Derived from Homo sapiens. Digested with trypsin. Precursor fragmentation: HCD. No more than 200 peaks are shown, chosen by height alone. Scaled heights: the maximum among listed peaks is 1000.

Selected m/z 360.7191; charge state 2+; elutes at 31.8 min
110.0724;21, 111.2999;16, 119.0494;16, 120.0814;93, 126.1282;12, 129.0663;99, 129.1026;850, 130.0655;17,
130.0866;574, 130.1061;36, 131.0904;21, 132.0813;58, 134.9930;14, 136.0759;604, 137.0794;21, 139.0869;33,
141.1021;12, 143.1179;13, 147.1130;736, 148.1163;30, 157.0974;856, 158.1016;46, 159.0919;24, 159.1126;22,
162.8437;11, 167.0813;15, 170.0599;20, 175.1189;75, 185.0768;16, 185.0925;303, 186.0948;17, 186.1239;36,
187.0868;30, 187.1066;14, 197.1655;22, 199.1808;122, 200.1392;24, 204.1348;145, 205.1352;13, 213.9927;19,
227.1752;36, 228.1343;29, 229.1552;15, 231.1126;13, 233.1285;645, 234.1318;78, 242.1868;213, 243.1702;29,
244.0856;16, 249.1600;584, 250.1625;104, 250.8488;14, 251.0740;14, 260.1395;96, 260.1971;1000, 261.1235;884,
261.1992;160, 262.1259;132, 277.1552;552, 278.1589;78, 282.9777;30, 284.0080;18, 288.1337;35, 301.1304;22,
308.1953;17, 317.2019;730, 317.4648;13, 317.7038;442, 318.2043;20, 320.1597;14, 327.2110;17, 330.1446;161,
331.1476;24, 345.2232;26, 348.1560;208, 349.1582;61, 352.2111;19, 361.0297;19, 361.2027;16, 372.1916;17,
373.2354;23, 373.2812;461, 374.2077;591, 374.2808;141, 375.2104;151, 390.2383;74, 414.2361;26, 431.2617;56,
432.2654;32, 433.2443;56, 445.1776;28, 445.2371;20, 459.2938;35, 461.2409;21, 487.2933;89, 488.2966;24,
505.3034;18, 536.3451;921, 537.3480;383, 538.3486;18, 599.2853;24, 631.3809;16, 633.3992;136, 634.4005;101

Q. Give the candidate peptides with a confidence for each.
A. SPYILK
P(correct): 98%
Other candidates: none

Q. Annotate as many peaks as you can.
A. y1 at 147.1130, y2 at 260.1971, y3 at 373.2812, y4 at 536.3451, y5 at 633.3992, y5²⁺ at 317.2019, b2 at 185.0925, b3 at 348.1560, b4 at 461.2409, y1-H2O at 129.1026, y1-NH3 at 130.0866, y2-H2O at 242.1868, y2-NH3 at 243.1702, b2-H2O at 167.0813, b3-H2O at 330.1446, a2 at 157.0974, a3 at 320.1597, a4 at 433.2443, internal-IL-CO at 199.1808, internal-IL at 227.1752, internal-PY-CO at 233.1285, internal-YI-CO at 249.1600, internal-PY at 261.1235, internal-YI at 277.1552, internal-PYI at 374.2077, internal-YIL at 390.2383, internal-PYIL at 487.2933, imm(Y) at 136.0759, y1-H2O+i at 130.1061, y1-NH3+i at 131.0904, imm(Y)+i at 137.0794, y1+i at 148.1163, a2+i at 158.1016, b2+i at 186.0948, internal-PY-CO+i at 234.1318, internal-YI-CO+i at 250.1625, y2+i at 261.1992, internal-PY+i at 262.1259, internal-YI+i at 278.1589, y5²⁺+i at 317.7038, y5²⁺+2i at 318.2043, b3-H2O+i at 331.1476, b3+i at 349.1582, y3+i at 374.2808, internal-PYI+i at 375.2104, internal-PYIL+i at 488.2966, y4+i at 537.3480, y4+2i at 538.3486, y5+i at 634.4005

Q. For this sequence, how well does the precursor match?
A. Since the calculated m/z is 360.7182, the error works out to +2.6 ppm.

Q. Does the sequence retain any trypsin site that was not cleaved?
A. No missed cleavages.